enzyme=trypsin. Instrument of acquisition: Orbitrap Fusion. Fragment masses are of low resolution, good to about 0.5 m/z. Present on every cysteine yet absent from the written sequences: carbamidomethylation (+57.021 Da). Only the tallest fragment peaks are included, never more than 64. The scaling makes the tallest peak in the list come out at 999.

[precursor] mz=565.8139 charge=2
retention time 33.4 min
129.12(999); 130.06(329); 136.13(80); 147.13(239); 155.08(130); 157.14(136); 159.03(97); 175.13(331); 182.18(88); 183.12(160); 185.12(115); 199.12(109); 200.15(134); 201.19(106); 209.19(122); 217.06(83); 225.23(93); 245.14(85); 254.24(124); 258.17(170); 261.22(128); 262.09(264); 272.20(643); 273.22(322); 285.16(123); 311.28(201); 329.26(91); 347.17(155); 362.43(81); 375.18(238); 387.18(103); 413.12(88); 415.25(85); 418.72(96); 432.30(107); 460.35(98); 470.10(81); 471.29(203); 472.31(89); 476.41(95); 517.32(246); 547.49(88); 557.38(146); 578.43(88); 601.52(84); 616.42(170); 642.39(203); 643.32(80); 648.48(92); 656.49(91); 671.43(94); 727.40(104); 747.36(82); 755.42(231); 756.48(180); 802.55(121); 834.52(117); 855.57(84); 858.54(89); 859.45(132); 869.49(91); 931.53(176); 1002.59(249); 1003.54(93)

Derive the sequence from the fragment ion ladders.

From precursor m/z 565.8139 and charge 2+, the neutral mass comes to 1129.613 Da.

For the y series, read from the C-terminus and start from water plus a proton (19.018):
y1 147.13: +128.11 = K/Q
y3 347.17: +200.04 = a gap (could be A + E, or L/I + S, or T + V, in either order)
y4 460.35: +113.18 = L/I
y5 517.32: +56.97 = G
y6 616.42: +99.10 = V
y7 802.55: +186.13 = W
y8 931.53: +128.98 = E
y9 1002.59: +71.06 = A
Intact peptide (MH+) less the final y ion: 128.03 = K/Q

In the b series, reading runs from the N-terminus and begins at a proton (1.007):
b2 200.15: +199.14 = a gap (could be A + K/Q, in either order)
b3 329.26: +129.11 = E
b 671.43: +342.17 = a gap (could be R + W, in either order)
b 855.57: +184.14 = a gap (could be A + L/I, or P + S, in either order)
MH+ - H2O - last b ion: 257.04 = a gap (could be A + W, or C(+57.02) + P, or E + K/Q, or R + T, in either order)

From b 855.57, y 347.17 and the neutral mass: 71.11 = A
From b 855.57, y 147.13 and the neutral mass: 128.93 = E

It matches KAEWVGLAEK, which is 1129.613 Da by calculation. Telling L from I or K from Q takes more than these masses.

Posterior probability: 0.99
Marked peaks:
ion	m/z
y(1)	147.13
y(3)	347.17
y(4)	460.35
y(5)	517.32
y(6)	616.42
y(7)	802.55
y(8)	931.53
y(9)	1002.59
b(2)	200.15
b(3)	329.26
b(6)	671.43
b(8)	855.57
y(1)-H2O	129.12
y(2)-H2O	258.17
b(2)-H2O	182.18
b(2)-NH3	183.12
b(3)-H2O	311.28
immonium W	159.03
y(9) isotope	1003.54